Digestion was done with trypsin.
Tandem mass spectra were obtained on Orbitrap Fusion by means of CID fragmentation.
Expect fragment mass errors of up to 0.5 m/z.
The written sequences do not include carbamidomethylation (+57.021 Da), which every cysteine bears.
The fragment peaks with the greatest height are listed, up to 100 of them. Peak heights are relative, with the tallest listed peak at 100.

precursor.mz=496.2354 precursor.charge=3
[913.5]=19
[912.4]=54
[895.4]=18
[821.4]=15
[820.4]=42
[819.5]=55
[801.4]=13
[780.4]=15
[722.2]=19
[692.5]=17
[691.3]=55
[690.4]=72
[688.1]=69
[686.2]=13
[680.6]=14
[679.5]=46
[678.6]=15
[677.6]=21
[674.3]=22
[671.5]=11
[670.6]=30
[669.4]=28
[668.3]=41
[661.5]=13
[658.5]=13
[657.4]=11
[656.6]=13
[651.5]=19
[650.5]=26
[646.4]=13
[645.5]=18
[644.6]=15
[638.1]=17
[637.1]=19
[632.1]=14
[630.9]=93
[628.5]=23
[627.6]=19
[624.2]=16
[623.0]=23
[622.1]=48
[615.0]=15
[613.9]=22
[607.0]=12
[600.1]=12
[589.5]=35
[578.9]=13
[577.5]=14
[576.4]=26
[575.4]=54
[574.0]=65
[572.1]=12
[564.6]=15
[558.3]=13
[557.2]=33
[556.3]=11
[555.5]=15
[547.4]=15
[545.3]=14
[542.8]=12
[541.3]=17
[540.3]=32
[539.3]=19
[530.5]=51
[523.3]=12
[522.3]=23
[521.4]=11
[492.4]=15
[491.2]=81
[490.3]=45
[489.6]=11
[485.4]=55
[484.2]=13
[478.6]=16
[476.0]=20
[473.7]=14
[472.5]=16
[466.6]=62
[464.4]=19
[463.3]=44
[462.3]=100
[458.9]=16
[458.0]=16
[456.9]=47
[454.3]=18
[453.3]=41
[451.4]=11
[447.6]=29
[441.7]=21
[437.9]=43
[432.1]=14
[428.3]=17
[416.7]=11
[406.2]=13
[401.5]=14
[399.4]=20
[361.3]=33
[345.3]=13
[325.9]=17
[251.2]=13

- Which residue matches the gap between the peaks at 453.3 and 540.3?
  They sit 87.0 apart, and that matches serine (S) (residue mass 87.0).

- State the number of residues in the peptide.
  The peptide has 12 residues.

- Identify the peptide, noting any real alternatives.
  * HLSDSQEDITWR [0.99]

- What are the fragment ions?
  y3 at 462.3, y5 at 690.4, y6 at 819.5, y4 at 575.4, b8 at 912.4, b8++ at 456.9, parent-H2O+++ at 490.3, b6 at 668.3, b4 at 453.3, y2 at 361.3, b5 at 540.3, y4 M+1 at 576.4, b5-H2O at 522.3, b7++ at 399.4, b8 M+1 at 913.5, b2 at 251.2

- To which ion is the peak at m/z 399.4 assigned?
  m/z 399.4 = b7++; the first 7 residues (HLSDSQE), charge 2+.